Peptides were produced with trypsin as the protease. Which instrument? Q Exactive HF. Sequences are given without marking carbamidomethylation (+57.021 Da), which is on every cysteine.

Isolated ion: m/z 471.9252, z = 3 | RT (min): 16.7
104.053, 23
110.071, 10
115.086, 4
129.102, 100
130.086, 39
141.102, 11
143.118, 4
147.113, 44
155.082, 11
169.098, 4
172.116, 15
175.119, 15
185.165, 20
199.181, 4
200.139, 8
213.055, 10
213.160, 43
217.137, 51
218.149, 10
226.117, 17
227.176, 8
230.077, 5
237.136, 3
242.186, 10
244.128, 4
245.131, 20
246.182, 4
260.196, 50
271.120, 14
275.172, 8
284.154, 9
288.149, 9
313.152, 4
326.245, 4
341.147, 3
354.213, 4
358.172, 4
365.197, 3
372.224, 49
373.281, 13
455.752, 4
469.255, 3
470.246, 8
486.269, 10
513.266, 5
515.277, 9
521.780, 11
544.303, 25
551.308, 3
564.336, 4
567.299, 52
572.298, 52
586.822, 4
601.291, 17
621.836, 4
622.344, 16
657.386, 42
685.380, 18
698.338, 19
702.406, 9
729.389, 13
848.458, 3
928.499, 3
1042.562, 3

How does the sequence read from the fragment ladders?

In neutral form, the 3+ precursor at m/z 471.9252 has a mass of 1412.754 Da.

y series (read from the C-terminus; start 19.018, water plus a proton):
y1 147.113: +128.095 = K
y2 218.149: +71.036 = A
y3 275.172: +57.023 = G
y4 372.224: +97.052 = P
y5 486.269: +114.045 = N
y6 601.291: +115.022 = D
y7 729.389: +128.098 = K
Last y -> MH+ (whole peptide): 684.37 = a gap, not read here

From a start of one proton (1.007), the b ions read from the N-terminal end:
b2 288.149: +287.142 = perhaps M + R, or T + W (order unknown)
b4 515.277: +227.128 = perhaps A + R, or L/I + N, or Q + V (order unknown)
b5 572.298: +57.021 = G
b6 685.380: +113.082 = L/I
b8 928.499: +243.119 = perhaps D + K, or G + W, or R + S (order unknown)

These steps get as far as <gap 287.142><gap 227.128>GLKDNPGAK, leaving the gaps open. L = Leu or Ile.

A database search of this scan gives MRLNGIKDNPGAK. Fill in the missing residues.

The gap of 287.142 is MR, calculated 287.142.
The gap of 227.128 is LN, calculated 227.127.
Whole peptide: calculated 1412.756 Da, measured 1412.754.

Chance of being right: 99%
Ion assignments: imm(M) (104.05); y1-H2O+ (129.10); y1-NH3+ (130.09); y1+ (147.11); y2-H2O+ (200.14); y2+ (218.15); int(PGA) (226.12); b2-NH3+ (271.12); y3+ (275.17); b2+ (288.15); y4-H2O+ (354.21); int(KDN) (358.17); y7++ (365.20); y4+ (372.22); b8-H2O++ (455.75); y5+ (486.27); b9-NH3++ (513.27); b4+ (515.28); b9++ (521.78); a5+ (544.30); b5+ (572.30); y6+ (601.29); a6+ (657.39); b6+ (685.38); y7+ (729.39); b8+ (928.50); b9+ (1042.56)